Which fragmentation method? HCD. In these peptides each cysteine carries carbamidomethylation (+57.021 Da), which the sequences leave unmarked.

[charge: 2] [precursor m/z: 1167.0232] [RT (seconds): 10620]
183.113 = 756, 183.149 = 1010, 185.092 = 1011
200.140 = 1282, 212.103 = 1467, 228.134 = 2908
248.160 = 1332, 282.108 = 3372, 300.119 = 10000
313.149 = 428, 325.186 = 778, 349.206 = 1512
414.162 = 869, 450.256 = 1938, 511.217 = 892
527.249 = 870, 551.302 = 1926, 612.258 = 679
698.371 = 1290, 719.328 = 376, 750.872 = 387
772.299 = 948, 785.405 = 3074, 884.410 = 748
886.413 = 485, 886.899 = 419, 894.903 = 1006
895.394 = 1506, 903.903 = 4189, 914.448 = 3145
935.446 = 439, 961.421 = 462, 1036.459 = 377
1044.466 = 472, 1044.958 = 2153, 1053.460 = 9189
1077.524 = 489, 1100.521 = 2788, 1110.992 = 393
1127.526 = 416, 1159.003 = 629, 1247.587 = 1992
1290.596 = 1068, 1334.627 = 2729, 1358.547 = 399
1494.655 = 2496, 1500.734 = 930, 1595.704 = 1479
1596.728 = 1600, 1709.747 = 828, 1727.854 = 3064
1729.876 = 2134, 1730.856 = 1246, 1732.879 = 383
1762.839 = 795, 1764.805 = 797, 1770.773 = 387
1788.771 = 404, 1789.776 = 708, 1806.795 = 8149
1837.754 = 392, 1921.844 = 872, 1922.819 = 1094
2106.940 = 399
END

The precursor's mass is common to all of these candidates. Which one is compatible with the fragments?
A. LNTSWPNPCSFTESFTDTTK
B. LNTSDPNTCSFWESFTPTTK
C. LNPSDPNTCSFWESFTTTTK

C, which is LNPSDPNTCSFWESFTTTTK. b and y ions matched: 4 for A, 4 for B and 21 for C.

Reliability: very high
Peak identities: 185.09 internal PS | 200.14 a2 | 212.10 internal NP | 228.13 b2 | 248.16 y2 | 282.11 internal PSD-H2O | 300.12 internal PSD | 313.15 internal PNT | 325.19 b3 | 349.21 y3 | 414.16 internal NPSD | 450.26 y4 | 511.22 internal PSDPN | 527.25 b5 | 551.30 y5 | 612.26 internal PSDPNT | 698.37 y6 | 785.41 y7 | 894.90 y15-H2O^2 | 895.39 y15-NH3^2 | 903.90 y15^2 | 914.45 y8 | 961.42 y16^2 | 1044.47 y18-H2O^2 | 1044.96 y18-NH3^2 | 1053.46 y18^2 | 1100.52 y9 | 1247.59 y10 | 1334.63 y11 | 1494.66 y12 | 1595.70 y13 | 1709.75 y14 | 1788.77 y15-H2O | 1789.78 y15-NH3 | 1806.80 y15 | 1921.84 y16